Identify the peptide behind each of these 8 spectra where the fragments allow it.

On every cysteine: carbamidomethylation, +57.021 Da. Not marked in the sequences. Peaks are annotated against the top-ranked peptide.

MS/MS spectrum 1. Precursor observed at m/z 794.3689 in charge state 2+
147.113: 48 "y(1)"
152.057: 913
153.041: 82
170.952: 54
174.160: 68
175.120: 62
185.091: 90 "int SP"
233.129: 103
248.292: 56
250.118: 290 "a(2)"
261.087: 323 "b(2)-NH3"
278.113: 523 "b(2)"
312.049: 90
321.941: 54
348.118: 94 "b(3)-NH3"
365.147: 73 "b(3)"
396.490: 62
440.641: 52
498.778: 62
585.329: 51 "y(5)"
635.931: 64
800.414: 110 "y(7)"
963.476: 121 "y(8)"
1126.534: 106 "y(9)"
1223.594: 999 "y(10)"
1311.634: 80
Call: NYSPYYNTID(-h2o)DLK [45%] or NYSPYYNTIDD(-h2o)LK [45%]
Same sequence; the site is what is uncertain.
Protein: Keratin, type I cytoskeletal 9 (KRT9, P35527); Organism: Homo sapiens

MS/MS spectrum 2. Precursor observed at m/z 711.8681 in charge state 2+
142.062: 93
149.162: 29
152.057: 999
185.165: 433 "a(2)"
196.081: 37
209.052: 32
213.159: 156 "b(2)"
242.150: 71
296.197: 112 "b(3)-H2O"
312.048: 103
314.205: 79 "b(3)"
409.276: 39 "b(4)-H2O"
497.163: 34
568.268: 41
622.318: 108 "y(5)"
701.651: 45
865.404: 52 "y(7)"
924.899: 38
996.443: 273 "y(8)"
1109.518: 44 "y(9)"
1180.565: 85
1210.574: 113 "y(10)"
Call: IVTIMQN(deam)PSQYK [45%] or IVTIMQ(deam)NPSQYK [45%]
Same sequence; the site is what is uncertain.
Protein: Small ribosomal subunit protein uS13 (rps-18, O18240); Organism: Caenorhabditis elegans

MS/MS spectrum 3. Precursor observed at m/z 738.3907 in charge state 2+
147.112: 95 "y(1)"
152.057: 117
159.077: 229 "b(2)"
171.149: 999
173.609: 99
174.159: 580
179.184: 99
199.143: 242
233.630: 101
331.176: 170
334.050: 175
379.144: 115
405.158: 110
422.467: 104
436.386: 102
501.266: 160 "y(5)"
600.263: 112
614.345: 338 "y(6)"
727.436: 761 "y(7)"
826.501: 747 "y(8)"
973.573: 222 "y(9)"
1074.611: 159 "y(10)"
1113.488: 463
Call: SAENTFVIILN(-nh3)GSK [70%]

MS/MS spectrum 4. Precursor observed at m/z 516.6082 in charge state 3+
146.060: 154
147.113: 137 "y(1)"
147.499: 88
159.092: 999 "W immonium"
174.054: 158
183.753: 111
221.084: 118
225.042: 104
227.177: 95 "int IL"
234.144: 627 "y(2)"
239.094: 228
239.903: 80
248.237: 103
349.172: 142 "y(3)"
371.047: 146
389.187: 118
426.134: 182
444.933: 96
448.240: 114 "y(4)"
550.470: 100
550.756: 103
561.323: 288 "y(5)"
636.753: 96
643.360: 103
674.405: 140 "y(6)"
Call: PTPGAYTWILVDSK [90%]
Cleavages seen: 6 of 13; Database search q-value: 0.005; Protein: Candidate secreted effector protein (y62h9a.3, Q9XWT5); Organism: Caenorhabditis elegans; Termini: one end was not made by the enzyme; Stretches of unproven order: P1-W8

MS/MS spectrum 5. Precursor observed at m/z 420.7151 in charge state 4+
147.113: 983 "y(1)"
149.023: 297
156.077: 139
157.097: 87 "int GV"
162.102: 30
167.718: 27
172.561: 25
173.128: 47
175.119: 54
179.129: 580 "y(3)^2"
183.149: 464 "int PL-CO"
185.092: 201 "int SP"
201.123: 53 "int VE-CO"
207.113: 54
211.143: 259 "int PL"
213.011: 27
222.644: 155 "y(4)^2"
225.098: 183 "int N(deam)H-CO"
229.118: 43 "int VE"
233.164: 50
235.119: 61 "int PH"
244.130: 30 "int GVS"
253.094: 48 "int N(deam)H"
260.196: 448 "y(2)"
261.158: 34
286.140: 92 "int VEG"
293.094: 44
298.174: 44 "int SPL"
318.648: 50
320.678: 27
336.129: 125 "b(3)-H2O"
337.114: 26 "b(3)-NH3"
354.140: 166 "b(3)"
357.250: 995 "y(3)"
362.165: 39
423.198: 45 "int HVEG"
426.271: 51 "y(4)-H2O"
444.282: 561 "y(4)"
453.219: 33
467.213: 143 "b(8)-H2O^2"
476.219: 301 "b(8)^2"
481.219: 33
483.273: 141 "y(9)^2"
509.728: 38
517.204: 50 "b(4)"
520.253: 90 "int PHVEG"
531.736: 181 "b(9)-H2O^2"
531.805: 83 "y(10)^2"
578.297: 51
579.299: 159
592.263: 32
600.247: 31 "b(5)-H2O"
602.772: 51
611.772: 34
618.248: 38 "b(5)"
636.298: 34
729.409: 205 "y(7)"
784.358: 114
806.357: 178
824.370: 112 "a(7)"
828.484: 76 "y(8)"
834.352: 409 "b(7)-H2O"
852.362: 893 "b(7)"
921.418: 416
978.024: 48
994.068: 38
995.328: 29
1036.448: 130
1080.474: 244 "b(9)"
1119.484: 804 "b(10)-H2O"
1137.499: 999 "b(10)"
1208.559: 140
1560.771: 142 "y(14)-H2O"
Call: TN(deam)HYTPHVEGVSPLK [95%]
Cleavages seen: 12 of 14; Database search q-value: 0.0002; Protein: Putative H/ACA ribonucleoprotein complex subunit 4 (dkc-1, O17919); Organism: Caenorhabditis elegans; Stretches of unproven order: T1-H3

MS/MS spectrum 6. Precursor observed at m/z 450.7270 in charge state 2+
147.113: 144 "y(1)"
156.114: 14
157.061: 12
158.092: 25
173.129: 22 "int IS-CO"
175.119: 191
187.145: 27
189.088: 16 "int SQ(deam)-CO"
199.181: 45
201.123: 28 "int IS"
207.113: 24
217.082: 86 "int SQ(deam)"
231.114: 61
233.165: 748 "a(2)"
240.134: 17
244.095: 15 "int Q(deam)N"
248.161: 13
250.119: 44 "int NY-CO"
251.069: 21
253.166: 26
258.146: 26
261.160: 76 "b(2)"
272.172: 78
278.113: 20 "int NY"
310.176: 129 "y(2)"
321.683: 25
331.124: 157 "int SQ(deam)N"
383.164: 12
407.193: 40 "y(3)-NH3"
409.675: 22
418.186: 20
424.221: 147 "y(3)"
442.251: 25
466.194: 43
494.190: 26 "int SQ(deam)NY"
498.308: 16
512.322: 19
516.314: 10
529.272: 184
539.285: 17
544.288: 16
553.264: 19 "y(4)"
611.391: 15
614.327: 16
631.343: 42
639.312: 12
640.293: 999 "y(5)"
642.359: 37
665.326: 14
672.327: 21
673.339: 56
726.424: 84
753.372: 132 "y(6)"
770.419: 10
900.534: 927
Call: FISQ(deam)NYK [98%]
Cleavages seen: 6 of 6; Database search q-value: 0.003; Protein: Histone 24 (his-24, P10771); Organism: Caenorhabditis elegans; Stretches of unproven order: none

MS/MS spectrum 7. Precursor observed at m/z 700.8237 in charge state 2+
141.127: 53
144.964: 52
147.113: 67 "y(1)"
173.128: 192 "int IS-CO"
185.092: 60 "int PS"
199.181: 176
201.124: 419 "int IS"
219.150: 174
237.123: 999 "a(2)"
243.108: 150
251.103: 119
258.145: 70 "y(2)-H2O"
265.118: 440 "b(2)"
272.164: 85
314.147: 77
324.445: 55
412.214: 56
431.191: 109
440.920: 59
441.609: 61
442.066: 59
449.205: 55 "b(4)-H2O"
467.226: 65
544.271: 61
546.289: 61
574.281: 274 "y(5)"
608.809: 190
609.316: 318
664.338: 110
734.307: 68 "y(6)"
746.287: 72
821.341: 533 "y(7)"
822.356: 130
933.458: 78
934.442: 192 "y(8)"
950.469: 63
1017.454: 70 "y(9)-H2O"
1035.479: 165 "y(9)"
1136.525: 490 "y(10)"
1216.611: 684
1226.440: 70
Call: TYTTISCPSNT(fo)K [60%] or TYTTISCPS(fo)NTK [30%]
Same sequence; the site is what is uncertain.
Protein: Uterine Lumin Expressed/locailized (ule-5, Q9XWT3); Organism: Caenorhabditis elegans

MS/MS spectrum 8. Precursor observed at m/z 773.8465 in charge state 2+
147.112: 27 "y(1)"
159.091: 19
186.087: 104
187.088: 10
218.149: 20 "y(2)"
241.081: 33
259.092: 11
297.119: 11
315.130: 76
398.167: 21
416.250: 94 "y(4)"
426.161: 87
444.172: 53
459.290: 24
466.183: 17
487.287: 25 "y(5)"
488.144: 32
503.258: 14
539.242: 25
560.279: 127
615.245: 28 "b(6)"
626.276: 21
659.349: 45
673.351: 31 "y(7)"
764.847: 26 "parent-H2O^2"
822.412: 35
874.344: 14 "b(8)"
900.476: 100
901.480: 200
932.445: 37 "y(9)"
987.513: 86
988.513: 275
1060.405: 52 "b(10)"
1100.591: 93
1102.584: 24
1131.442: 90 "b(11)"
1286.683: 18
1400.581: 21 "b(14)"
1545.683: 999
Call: M(ox)AD(-h2o)EAVCVGEAPTAK [35%]

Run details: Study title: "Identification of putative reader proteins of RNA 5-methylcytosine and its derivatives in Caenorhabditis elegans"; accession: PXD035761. Organism(s): Caenorhabditis elegans. The peptides result from digestion with trypsin. Mass spectrometer used: Q Exactive. The peak lists were processed by MaxQuant, which moves fragments of known charge to their 1+ m/z.